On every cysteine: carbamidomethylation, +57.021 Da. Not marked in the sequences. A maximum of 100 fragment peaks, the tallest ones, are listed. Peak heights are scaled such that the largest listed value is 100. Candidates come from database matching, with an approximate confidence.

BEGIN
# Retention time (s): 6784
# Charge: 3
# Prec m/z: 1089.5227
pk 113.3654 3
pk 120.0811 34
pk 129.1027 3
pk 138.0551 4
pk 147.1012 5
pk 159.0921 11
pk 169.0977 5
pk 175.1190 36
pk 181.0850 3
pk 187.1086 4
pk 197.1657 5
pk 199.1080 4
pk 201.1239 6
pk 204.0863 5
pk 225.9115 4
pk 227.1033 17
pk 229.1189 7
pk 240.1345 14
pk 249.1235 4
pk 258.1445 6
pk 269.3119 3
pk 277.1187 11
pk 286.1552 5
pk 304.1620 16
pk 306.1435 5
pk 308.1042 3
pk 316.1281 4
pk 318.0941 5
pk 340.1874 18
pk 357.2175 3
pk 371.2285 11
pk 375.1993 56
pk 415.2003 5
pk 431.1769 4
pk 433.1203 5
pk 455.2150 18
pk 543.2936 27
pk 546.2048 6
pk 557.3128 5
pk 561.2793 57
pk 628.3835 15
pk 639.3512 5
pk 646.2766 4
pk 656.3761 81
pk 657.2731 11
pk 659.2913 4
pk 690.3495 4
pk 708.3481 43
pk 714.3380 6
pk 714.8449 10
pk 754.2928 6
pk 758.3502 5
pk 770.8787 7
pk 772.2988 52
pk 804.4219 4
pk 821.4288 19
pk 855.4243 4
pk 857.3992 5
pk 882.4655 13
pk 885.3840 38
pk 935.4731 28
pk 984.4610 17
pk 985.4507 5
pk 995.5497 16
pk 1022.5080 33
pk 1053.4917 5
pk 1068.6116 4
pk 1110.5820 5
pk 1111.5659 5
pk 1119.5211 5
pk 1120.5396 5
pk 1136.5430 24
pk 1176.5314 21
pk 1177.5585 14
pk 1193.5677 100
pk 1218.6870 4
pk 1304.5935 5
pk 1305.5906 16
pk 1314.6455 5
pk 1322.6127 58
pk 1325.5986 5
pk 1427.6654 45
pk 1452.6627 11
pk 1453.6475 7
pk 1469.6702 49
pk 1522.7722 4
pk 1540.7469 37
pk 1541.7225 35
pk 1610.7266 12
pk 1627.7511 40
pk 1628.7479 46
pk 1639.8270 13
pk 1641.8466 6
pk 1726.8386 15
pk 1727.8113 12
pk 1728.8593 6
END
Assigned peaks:
m/z 120.0811: F immonium
m/z 159.0921: W immonium
m/z 169.0977: int VS-H2O
m/z 175.1190: y1
m/z 187.1086: int VS
m/z 199.1080: int PE-CO
m/z 201.1239: int ID-CO
m/z 227.1033: int PE
m/z 229.1189: int ID
m/z 240.1345: b2-H2O
m/z 249.1235: int FE-CO
m/z 258.1445: b2
m/z 277.1187: int FE
m/z 286.1552: y2-H2O
m/z 304.1620: y2
m/z 306.1435: int SAF
m/z 316.1281: int EW
m/z 318.0941: int DSD
m/z 340.1874: int LPE
m/z 371.2285: int IVSA
m/z 375.1993: y3
m/z 415.2003: int EWV
m/z 431.1769: int IDSD
m/z 433.1203: int DSDD
m/z 455.2150: int PEID
m/z 543.2936: b4
m/z 561.2793: y4
m/z 628.3835: a5
m/z 639.3512: b5-NH3
m/z 656.3761: b5
m/z 657.2731: int PEIDSD
m/z 708.3481: y5
m/z 714.3380: b12++
m/z 714.8449: b12++ 13C
m/z 770.8787: b13++
m/z 821.4288: y6
m/z 855.4243: b15-NH3++
m/z 882.4655: b7
m/z 935.4731: y7
m/z 995.5497: b8
m/z 1022.5080: y8
m/z 1110.5820: b9
m/z 1119.5211: y9-NH3
m/z 1136.5430: y9
m/z 1176.5314: y10-NH3
m/z 1193.5677: y10
m/z 1304.5935: y11-H2O
m/z 1305.5906: y11-NH3
m/z 1322.6127: y11
m/z 1427.6654: b12
m/z 1452.6627: y12-NH3
m/z 1469.6702: y12
m/z 1540.7469: b13
m/z 1610.7266: y14-NH3
m/z 1627.7511: y14
m/z 1628.7479: y14 13C
m/z 1639.8270: b14
m/z 1726.8386: b15
Likeliest peptide: KEWVLPEIDSDDIVSAFEGNSNLFWAER, 0.99
Modified residues: none
Molecular formula: C148H216N36O48
Mass error: -3.2 ppm
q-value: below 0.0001
Neutral mass: 3265.546 Da
Order not shown by the fragments: K1-E2, W3-V4, P6-E7, S10-D12

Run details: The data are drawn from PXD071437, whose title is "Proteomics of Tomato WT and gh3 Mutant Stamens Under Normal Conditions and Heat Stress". Organism of origin: Solanum lycopersicum. Proteomes of tomato Micro-Tom wild type and gh3 mutant stamens are compared. Stamens from 10 mm buds were sampled under normal conditions and after 5 days of heat stress. The design tests genotype and heat effects. Sample details: strain: Micro-Tom; material: stamens from 10 mm floral buds. Protease used: trypsin. The measurements were made on Q Exactive.